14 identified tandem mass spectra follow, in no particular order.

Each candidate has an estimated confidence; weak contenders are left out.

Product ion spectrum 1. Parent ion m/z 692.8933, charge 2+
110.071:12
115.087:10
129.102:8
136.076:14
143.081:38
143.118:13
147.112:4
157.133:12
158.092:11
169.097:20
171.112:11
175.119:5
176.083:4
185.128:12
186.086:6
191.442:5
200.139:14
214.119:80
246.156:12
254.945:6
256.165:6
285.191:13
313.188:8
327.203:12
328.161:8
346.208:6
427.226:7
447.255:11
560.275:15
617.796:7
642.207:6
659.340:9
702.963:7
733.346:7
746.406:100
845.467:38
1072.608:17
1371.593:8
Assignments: 147.112 y1 | 346.208 y4 | 447.255 y5 | 746.406 y8 | 845.467 y9 | 1072.608 y11 | 143.081 b2 | 214.119 b3 | 313.188 b4 | 427.226 b5 | 129.102 y1-H2O | 200.139 y2-H2O | 115.087 a2 | 285.191 a4 | 143.118 internal AV-CO | 171.112 internal AV | 327.203 internal VNI
Match: AAAVNIVPTTTGAAK, confident, 99%
Formula: C60H105N17O20
Measured neutral mass: 1383.772 Da

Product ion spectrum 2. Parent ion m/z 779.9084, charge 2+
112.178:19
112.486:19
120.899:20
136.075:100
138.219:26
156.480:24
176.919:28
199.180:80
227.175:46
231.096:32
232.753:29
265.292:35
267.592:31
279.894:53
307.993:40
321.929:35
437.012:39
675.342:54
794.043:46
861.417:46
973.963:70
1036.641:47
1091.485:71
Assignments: 675.342 y6 | 861.417 y8 | 1091.485 y10 | 227.175 b2 | 199.180 a2
Match: ILAGLETADSGDIQR, probable, 90%
Formula: C65H111N19O25
Measured neutral mass: 1557.802 Da

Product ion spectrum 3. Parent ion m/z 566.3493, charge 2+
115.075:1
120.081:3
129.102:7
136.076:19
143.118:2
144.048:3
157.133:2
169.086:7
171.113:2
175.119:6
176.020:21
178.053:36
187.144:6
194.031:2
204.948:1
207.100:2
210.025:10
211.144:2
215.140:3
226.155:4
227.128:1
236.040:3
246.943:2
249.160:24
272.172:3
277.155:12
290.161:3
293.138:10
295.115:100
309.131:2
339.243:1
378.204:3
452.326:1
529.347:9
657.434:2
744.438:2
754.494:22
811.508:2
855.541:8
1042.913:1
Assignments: 175.119 y1 | 529.347 y5 | 657.434 y6 | 754.494 y7 | 855.541 y8 | 277.155 b2 | 378.204 b3 | 249.160 a2 | 136.076 imm Y
Match: YITPKGLALR, confident, 99%
Formula: C53H90N14O13
Measured neutral mass: 1130.684 Da

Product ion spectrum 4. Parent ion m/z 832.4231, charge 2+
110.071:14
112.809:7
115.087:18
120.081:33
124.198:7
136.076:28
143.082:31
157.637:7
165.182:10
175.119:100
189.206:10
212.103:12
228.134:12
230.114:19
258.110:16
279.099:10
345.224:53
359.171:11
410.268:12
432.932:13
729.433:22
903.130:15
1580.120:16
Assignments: 175.119 y1 | 345.224 y3 | 729.433 y6 | 143.082 b2 | 230.114 b3 | 212.103 b3-H2O | 359.171 b4-H2O | 115.087 a2 | 258.110 internal GEA | 120.081 imm F
Match: AASFGEAVSDRVEGLR, probable, 90%
Formula: C70H114N22O25
Measured neutral mass: 1662.832 Da

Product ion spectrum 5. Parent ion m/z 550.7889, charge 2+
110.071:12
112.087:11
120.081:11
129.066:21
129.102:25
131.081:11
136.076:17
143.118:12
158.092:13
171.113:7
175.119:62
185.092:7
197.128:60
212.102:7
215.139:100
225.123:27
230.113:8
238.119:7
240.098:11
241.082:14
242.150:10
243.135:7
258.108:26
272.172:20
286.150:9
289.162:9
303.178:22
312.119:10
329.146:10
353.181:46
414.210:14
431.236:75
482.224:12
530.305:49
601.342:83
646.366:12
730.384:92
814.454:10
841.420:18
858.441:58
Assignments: 175.119 y1 | 303.178 y2 | 431.236 y3 | 530.305 y4 | 601.342 y5 | 730.384 y6 | 858.441 y7 | 243.135 b2 | 158.092 y1-NH3 | 286.150 y2-NH3 | 414.210 y3-NH3 | 841.420 y7-NH3 | 225.123 b2-H2O | 353.181 b3-H2O | 482.224 b4-H2O | 215.139 a2 | 143.118 internal AV-CO | 171.113 internal AV | 230.113 internal QE-CO | 240.098 internal QE-H2O | 242.150 internal IQ | 258.108 internal QE | 329.146 internal QEA | 112.087 imm R-NH3
Match: EIQEAVQQR, confident, 99%
Formula: C45H77N15O17
Measured neutral mass: 1099.563 Da

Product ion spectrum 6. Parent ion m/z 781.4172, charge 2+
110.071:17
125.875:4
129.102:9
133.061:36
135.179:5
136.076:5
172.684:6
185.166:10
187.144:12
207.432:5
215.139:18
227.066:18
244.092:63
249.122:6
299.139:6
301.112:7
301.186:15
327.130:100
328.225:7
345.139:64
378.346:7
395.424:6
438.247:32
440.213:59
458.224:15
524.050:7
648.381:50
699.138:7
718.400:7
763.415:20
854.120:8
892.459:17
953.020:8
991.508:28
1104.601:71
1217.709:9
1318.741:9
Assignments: 301.186 y3 | 438.247 y4 | 648.381 y6 | 763.415 y7 | 892.459 y8 | 991.508 y9 | 1104.601 y10 | 1217.709 y11 | 1318.741 y12 | 244.092 b2 | 345.139 b3 | 458.224 b4 | 129.102 y1-H2O | 227.066 b2-NH3 | 327.130 b3-H2O | 440.213 b4-H2O | 187.144 internal TI-CO | 215.139 internal TI | 328.225 internal TII | 110.071 imm H
Match: DQTIIVEDPIHGPK, confident, 99%
Formula: C69H112N18O23
Measured neutral mass: 1560.820 Da

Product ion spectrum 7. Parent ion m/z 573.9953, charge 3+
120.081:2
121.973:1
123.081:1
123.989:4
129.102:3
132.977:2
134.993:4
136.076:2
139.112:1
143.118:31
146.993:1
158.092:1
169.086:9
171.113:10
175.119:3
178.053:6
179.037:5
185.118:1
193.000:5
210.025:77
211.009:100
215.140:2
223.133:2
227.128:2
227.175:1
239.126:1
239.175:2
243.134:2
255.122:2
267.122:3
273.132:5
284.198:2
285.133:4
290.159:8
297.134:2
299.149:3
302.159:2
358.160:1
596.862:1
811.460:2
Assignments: 175.119 y1 | 596.862 y10 2+ | 171.113 b2 | 284.198 b3 | 158.092 y1-NH3 | 143.118 a2
Match: GILEDPKRPESLIPR, probable, 90%
Formula: C76H130N22O23
Measured neutral mass: 1718.964 Da

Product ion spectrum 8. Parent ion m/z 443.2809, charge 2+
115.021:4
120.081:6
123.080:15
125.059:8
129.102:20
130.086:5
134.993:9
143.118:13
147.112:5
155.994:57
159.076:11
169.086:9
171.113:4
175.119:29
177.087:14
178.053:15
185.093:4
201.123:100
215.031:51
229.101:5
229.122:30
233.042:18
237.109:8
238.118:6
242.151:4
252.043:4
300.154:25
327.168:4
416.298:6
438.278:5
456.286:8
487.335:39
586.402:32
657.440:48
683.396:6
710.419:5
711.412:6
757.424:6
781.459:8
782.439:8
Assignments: 175.119 y1 | 416.298 y3 | 487.335 y4 | 586.402 y5 | 657.440 y6 | 300.154 b3 | 201.123 a2 | 143.118 internal AV-CO | 171.113 internal AV | 242.151 internal AVA
Match: DLAVAIKR, confident, 99%
Formula: C39H72N12O11
Measured neutral mass: 884.547 Da

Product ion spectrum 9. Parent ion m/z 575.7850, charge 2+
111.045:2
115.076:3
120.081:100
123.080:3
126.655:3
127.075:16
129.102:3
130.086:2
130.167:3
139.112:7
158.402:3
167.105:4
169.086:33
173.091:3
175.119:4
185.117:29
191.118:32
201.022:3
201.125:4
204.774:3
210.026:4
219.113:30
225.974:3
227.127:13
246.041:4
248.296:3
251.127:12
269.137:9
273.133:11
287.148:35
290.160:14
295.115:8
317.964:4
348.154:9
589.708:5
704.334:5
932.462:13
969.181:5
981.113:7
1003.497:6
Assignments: 704.334 y6 | 932.462 y8 | 1003.497 y9 | 219.113 b2 | 348.154 b3 | 129.102 y1-H2O | 130.086 y1-NH3 | 191.118 a2 | 120.081 imm F
Match: FAEVEDAEIK, probable, 90%
Formula: C51H79N11O19
Measured neutral mass: 1149.555 Da

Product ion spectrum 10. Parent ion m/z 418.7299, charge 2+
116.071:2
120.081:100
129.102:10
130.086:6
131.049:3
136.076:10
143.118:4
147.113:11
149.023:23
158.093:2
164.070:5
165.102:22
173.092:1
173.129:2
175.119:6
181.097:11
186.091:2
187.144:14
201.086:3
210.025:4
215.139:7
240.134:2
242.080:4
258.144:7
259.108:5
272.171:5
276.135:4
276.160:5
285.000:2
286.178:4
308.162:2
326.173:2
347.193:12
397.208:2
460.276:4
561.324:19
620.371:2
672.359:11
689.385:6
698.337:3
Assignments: 147.113 y1 | 276.160 y2 | 347.193 y3 | 460.276 y4 | 561.324 y5 | 689.385 y6 | 276.135 b2 | 129.102 y1-H2O | 130.086 y1-NH3 | 258.144 y2-H2O | 672.359 y6-NH3 | 259.108 b2-NH3 | 173.092 internal AE-CO | 187.144 internal TL-CO | 201.086 internal AE | 215.139 internal TL | 286.178 internal TLA | 120.081 imm F
Match: FQTLAEK, confident, 99%
Formula: C38H61N9O12
Measured neutral mass: 835.445 Da

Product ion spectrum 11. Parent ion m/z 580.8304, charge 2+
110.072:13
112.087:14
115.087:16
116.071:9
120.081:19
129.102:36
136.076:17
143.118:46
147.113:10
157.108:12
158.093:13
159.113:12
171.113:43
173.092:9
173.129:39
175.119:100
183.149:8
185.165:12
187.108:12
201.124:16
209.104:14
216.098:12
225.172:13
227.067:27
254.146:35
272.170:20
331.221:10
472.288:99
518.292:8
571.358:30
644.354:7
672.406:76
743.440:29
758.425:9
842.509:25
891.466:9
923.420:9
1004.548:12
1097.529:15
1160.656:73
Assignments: 175.119 y1 | 891.466 y8 | 1004.548 y9 | 758.425 b7 | 157.108 y1-H2O | 158.093 y1-NH3 | 1160.656 p | 112.087 imm R-NH3 | 120.081 imm F
Match: RIFQGVGVER, probable, 90%
Formula: C51H85N17O14
Measured neutral mass: 1159.646 Da

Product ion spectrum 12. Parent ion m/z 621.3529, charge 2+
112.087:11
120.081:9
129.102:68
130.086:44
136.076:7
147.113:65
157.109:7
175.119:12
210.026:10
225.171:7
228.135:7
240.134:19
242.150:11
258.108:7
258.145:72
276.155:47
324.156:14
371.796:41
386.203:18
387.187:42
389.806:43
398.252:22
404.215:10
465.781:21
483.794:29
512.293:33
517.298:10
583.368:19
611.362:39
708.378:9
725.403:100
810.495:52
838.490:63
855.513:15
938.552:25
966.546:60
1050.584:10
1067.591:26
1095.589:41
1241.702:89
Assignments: 147.113 y1 | 276.155 y2 | 404.215 y3 | 517.298 y4 | 398.252 b3 | 512.293 b4 | 611.362 b5 | 725.403 b6 | 838.490 b7 | 966.546 b8 | 1095.589 b9 | 129.102 y1-H2O | 130.086 y1-NH3 | 258.145 y2-H2O | 386.203 y3-H2O | 387.187 y3-NH3 | 1067.591 y9-H2O | 708.378 b6-NH3 | 583.368 a5 | 810.495 a7 | 938.552 a8 | 1241.702 p | 228.135 internal NL | 242.150 internal LQ | 258.108 internal QE | 112.087 imm R-NH3
Match: RLQNVNLQEK, confident, 99%
Formula: C52H92N18O17
Measured neutral mass: 1240.691 Da

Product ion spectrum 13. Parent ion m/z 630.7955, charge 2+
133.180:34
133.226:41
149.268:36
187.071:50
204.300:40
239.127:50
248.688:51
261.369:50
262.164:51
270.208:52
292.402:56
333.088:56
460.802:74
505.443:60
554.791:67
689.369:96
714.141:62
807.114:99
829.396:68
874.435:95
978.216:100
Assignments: 689.369 y6 | 874.435 y8 | 187.071 b2
Match: DAEANAAADKER, probable, 90%
Formula: C49H81N17O22
Measured neutral mass: 1259.576 Da

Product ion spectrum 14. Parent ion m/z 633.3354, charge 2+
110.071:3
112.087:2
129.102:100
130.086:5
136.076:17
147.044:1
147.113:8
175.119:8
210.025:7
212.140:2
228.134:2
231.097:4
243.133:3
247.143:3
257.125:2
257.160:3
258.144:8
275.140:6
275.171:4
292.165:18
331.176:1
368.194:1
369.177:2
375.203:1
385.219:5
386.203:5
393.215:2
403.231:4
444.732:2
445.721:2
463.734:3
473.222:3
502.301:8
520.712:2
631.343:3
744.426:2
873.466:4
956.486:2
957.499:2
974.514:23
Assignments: 147.113 y1 | 275.171 y2 | 403.231 y3 | 502.301 y4 | 631.343 y5 | 744.426 y6 | 873.466 y7 | 974.514 y8 | 292.165 b2 | 393.215 b3 | 129.102 y1-H2O | 130.086 y1-NH3 | 257.160 y2-H2O | 258.144 y2-NH3 | 385.219 y3-H2O | 386.203 y3-NH3 | 957.499 y8-NH3 | 275.140 b2-NH3 | 375.203 b3-H2O | 228.134 internal VQ | 231.097 internal TE | 243.133 internal EL | 257.125 internal QQ | 473.222 internal TELE | 136.076 imm Y
Match: YKTELEVQQK, probable, 90%
Formula: C56H92N14O19
Measured neutral mass: 1264.656 Da

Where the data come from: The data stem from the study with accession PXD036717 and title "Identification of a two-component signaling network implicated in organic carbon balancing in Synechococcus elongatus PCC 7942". organism=Synechococcus elongatus PCC 7942 = FACHB-805. APEX2 proximity labeling with biotin phenol and H2O2, streptavidin enrichment, SDS-PAGE, in-gel trypsin digestion; nanoLC C18 with Easy-nLC 1000, Q Exactive, top-15 DDA with HCD. Protease used: trypsin. MS instrument: Q Exactive. Peaks come from MaxQuant's processed lists, in which most multiply charged fragments are given as 1+.